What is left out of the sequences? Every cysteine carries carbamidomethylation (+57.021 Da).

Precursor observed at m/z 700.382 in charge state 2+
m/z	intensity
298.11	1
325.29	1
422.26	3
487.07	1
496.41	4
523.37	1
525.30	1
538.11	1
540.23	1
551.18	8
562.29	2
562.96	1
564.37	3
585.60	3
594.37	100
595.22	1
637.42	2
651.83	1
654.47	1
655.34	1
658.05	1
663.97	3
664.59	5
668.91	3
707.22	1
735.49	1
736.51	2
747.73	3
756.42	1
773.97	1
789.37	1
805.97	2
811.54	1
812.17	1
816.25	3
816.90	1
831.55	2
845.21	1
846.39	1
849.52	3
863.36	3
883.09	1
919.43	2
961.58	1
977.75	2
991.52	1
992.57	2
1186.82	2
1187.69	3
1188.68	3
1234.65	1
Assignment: VIPVQQAIQ(+0.98)M(+15.99)QK - 70%; or VIPVQQAIQM(+15.99)Q(+0.98)K - 25%
The doubt is over which residue is modified.
Precursor neutral mass: 1398.749 Da
Marked peaks (first sequence):
| m/z | ion |
|---|---|
| 422.26 | y(3) |
| 496.41 | y(8)²⁺ |
| 551.18 | y(4) |
| 594.37 | y(10)²⁺ |
| 664.59 | y(5) |
| 736.51 | b(7) |
| 831.55 | b(8)-H2O |
| 849.52 | b(8) |
| 863.36 | y(7) |
| 1187.69 | y(10) |
| 1188.68 | y(10) iso1 |

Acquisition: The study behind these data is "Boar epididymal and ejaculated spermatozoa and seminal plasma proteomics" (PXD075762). Organism: Sus scrofa domesticus. Sample conditions: strain: Pietrain; material: ejaculated spermatozoa; health: mature fertile; fraction: gel band 18; extract: SDS extraction, SDS-PAGE in-gel tryptic digest. The protease here was trypsin. Spectra were acquired by CID fragmentation; the instrument was LTQ Orbitrap Velos. Expect fragment mass errors of up to 0.5 m/z.